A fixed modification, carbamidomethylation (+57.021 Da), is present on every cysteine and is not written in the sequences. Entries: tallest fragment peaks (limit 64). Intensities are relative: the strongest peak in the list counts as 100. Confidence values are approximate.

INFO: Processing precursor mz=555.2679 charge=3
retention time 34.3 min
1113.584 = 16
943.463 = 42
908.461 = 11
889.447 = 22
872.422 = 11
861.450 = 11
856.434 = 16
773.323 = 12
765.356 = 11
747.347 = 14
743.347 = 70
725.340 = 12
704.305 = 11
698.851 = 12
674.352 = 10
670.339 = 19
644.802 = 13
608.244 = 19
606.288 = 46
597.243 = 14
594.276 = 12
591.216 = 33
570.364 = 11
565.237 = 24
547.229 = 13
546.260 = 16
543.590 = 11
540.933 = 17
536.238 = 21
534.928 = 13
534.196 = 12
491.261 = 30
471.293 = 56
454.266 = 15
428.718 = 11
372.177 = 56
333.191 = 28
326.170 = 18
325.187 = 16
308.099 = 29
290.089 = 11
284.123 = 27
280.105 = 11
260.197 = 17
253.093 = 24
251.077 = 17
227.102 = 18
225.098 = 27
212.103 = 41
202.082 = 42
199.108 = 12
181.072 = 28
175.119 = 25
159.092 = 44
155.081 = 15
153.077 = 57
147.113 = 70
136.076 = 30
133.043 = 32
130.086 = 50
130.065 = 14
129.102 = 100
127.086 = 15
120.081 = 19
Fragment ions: y1-H2O (129.102) | y1-NH3 (130.086) | y1 (147.113) | a1 (153.077) | imm(W) (159.092) | b1 (181.072) | int. GPE (284.123) | y2 (333.191) | y6(2+) (372.177) | y7(2+) (428.718) | y4 (491.261) | y5 (606.288) | b6 (608.244) | y12(2+) (670.339) | y13(2+) (698.851) | y6-H2O (725.340) | y6 (743.347) | y7 (856.434) | y8 (943.463)
Assignment: (+43.01)-HSGPEGLSIHDGTWK
Estimated confidence: 99%
Could also be: -
Modified residues: carbamylation on the N-terminus
Elemental formula: C72H106N22O24
Mass error: +4.1 ppm
Explained intensity: 47%
Protein: Saccharopine dehydrogenase-like oxidoreductase (SCCPDH, Q8NBX0)
Species: Homo sapiens
Measured neutral mass: 1662.782 Da
Residues whose order the peaks leave open: P4-G6, G12-T13

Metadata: This sample is of Homo sapiens origin. Conditions of this sample: clinical group: histologically normal; time: adult; material: monocytes; extract: basic reversed-phase peptide fractionation; method: basic reversed-phase fractionation, LTQ Orbitrap Elite; fraction: 16. Note that fragmentation was by HCD.